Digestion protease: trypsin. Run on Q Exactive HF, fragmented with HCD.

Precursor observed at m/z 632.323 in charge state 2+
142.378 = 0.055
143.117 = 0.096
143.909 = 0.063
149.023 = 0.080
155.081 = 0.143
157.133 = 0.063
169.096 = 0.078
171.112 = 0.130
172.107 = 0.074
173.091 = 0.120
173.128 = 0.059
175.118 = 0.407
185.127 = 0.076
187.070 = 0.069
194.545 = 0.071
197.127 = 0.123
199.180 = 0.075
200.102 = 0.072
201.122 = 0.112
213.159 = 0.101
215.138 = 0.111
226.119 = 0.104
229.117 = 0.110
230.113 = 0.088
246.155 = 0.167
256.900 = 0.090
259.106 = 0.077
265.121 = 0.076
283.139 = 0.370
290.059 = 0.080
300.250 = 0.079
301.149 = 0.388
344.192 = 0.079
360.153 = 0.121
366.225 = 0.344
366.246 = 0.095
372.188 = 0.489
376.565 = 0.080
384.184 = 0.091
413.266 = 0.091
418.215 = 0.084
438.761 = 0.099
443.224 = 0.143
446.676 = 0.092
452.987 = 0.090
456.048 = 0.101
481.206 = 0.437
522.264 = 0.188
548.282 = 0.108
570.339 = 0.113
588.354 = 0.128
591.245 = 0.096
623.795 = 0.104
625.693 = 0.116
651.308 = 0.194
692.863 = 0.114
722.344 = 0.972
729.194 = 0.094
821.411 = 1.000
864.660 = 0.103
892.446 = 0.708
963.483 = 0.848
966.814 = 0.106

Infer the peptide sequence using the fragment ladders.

A precursor at m/z 632.323 with charge 2+ means a neutral mass of 1262.631 Da.

Reading from the C-terminal end, the y series starts at water plus a proton (19.018):
y1 175.118: +156.100 = R
y2 246.155: +71.037 = A
y4 522.264: +276.109 = a gap, perhaps E + F
y5 651.308: +129.044 = E
y6 722.344: +71.036 = A
y7 821.411: +99.067 = V
y8 892.446: +71.035 = A
y9 963.483: +71.037 = A
From the final y ion to the full peptide (MH+): 300.16 = an unassigned stretch

b series read N-terminus first; origin at a proton (1.007):
b2 173.091: +172.084 = a gap, perhaps A + T
b3 301.149: +128.058 = Q
b4 372.188: +71.039 = A
b5 443.224: +71.036 = A

These singly charged ions give only part of the sequence: [172.084]QAAVAE[276.109]AR.

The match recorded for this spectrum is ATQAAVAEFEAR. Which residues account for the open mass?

AT weighs 172.085, for the gap of 172.084.
FE weighs 276.111, for the gap of 276.109.
Whole peptide: calculated 1262.626 Da, measured 1262.631.

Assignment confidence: 0.99
Annotation: 143.117 int(AV-CO), 155.081 b2-H2O+, 171.112 int(AV), 172.107 int(QA-CO), 173.091 b2+, 175.118 y1+, 200.102 int(QA), 230.113 int(TQ), 246.155 y2+, 283.139 b3-H2O+, 301.149 b3+, 344.192 a4+, 372.188 b4+, 443.224 b5+, 522.264 y4+, 651.308 y5+, 722.344 y6+, 821.411 y7+, 892.446 y8+, 963.483 y9+